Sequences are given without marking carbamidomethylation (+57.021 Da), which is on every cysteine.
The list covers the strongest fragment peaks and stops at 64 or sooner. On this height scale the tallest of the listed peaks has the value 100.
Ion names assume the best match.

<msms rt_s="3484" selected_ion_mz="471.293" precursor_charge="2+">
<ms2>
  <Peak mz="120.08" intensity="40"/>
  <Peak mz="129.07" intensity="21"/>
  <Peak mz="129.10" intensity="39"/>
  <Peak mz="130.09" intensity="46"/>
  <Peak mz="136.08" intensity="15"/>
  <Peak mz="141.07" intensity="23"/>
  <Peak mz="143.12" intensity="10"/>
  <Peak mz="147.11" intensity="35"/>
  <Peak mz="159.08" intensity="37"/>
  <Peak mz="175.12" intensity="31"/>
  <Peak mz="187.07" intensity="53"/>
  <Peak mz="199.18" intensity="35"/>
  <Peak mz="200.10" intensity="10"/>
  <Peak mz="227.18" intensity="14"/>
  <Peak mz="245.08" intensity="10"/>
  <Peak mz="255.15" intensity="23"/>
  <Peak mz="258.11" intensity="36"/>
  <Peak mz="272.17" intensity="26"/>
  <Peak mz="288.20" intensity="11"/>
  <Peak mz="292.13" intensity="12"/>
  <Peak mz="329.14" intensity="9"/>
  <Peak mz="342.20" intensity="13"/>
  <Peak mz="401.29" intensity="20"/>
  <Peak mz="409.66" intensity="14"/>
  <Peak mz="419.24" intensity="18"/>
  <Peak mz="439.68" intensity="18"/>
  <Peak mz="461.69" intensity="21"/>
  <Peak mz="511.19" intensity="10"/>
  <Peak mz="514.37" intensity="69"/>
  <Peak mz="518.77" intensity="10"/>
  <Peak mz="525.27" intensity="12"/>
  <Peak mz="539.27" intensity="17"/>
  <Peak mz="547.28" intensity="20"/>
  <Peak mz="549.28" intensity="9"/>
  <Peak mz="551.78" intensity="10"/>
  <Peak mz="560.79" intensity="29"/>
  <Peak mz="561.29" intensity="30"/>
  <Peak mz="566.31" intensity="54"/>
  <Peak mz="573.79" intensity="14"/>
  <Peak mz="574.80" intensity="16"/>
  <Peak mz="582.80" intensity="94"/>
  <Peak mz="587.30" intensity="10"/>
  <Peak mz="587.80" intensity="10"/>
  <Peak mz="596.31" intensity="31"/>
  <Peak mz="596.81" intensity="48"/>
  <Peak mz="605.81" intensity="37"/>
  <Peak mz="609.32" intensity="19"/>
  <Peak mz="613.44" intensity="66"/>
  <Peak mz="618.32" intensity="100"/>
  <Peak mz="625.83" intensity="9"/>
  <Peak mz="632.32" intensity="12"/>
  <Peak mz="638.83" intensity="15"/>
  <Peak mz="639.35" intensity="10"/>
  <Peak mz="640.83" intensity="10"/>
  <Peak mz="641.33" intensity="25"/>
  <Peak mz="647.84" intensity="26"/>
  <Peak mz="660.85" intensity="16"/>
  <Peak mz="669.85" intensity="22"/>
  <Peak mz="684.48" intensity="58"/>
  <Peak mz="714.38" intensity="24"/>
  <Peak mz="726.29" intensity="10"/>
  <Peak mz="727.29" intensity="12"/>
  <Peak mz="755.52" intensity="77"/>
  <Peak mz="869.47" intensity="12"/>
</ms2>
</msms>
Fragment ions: y1 +R = 175.12; y2 +L = 288.20; y3 +L = 401.29; y4 +L = 514.37; y5 +V = 613.44; y6 +A = 684.48; y7 +A = 755.52; b2 +GE = 187.07; b3 +A = 258.11; b4 +A = 329.14; a2 = 159.08
Peptide matches:
1) GEAAVLLLR (0.99)
Mods: none | Elemental formula: C42H76N12O12 | Calculated mass: 940.5706 Da | Bonds covered: 7 of 8 | Precursor neutral mass: 940.571 Da | Stretches of unproven order: G1-E2

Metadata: The sample was prepared from Moorella thermoacetica ATCC 39073. Experimental condition: strain: ATCC 39073. The digesting enzyme was trypsin. Data were collected with HCD fragmentation on Orbitrap Fusion Lumos.